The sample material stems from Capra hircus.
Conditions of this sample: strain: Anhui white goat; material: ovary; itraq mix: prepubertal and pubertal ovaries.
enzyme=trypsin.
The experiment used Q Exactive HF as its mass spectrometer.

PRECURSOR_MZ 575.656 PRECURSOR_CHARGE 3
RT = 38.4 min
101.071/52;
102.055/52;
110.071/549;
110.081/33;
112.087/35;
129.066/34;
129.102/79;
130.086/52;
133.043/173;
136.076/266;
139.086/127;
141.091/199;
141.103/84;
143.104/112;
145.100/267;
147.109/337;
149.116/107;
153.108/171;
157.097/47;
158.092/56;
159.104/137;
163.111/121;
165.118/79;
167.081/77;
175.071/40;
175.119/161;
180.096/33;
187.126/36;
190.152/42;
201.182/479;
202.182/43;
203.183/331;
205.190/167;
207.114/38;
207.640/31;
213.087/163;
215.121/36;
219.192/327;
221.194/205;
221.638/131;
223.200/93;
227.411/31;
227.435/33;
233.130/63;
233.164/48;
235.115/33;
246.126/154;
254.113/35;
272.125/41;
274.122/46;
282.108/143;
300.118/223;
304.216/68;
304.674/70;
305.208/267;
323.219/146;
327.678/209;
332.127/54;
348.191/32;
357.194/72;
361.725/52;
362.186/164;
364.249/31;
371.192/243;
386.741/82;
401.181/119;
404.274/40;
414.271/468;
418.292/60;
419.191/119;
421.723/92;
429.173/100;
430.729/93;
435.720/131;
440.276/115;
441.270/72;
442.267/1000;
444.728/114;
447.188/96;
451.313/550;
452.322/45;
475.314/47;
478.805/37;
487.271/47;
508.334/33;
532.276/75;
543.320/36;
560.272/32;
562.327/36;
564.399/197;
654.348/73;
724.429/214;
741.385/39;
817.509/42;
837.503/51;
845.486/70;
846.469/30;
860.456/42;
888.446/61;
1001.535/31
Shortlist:
1. (+304.21)-HPN(+0.98)SFIC(+57.02)LK(+304.21) | 0.98
Modifications: an iTRAQ 8-plex tag on the N-terminus, deamidation on N3, carbamidomethylation on C7 and an iTRAQ 8-plex tag on K9; Calculated mass: 1723.9541 Da; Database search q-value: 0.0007; Neutral mass: 1723.946 Da
Interpreted peaks: 451.313 is y1, 564.399 is y2, 724.429 is y3, 837.503 is y4, 442.267 is b1, 221.638 is b1^2+, 654.348 is b3, 327.678 is b3^2+, 741.385 is b4, 371.192 is b4^2+, 888.446 is b5, 444.728 is b5^2+, 1001.535 is b6, 362.186 is b4-H2O^2+, 435.720 is b5-H2O^2+, 414.271 is a1, 860.456 is a5, 282.108 is internal PN(+0.98)S-H2O, 300.118 is internal PN(+0.98)S, 348.191 is internal SFI, 447.188 is internal PN(+0.98)SF, 560.272 is internal PN(+0.98)SFI, 110.071 is Imm-H, 133.043 is Imm-C(cam), 305.208 is whole tag